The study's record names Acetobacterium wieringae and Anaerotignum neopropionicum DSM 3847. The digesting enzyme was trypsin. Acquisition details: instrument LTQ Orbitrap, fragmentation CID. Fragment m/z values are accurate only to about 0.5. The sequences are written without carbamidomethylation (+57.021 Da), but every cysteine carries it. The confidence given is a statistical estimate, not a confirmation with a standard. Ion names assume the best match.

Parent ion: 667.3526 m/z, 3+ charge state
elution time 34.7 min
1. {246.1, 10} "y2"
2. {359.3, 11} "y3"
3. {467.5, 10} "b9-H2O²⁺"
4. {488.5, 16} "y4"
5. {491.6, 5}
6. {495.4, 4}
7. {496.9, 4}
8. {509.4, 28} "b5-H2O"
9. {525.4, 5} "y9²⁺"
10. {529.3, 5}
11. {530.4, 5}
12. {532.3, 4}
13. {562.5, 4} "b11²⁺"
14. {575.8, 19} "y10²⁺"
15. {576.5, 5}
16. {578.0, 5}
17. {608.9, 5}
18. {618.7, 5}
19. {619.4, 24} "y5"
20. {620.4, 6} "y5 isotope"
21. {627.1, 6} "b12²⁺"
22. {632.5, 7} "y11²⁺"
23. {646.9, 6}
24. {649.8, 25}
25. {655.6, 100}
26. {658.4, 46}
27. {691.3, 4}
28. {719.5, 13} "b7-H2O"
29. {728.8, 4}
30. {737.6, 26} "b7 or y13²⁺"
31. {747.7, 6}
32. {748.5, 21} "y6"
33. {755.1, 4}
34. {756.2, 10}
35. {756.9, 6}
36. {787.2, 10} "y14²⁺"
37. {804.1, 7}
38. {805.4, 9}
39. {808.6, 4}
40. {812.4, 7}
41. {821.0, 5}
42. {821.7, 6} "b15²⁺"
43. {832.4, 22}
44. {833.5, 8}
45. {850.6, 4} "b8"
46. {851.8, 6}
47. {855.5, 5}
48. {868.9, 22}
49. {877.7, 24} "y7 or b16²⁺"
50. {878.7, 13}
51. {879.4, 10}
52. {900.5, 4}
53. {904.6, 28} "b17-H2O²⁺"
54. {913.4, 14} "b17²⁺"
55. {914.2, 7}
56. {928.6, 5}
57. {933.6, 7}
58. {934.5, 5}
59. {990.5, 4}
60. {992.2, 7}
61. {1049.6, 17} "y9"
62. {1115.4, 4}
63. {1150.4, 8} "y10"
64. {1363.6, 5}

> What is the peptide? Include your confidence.
EIGKVPLLTGDEEMELAR - 99%

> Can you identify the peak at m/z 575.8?
m/z 575.8 is assigned as y10²⁺, that is, the last 10 residues (TGDEEMELAR), charge 2+.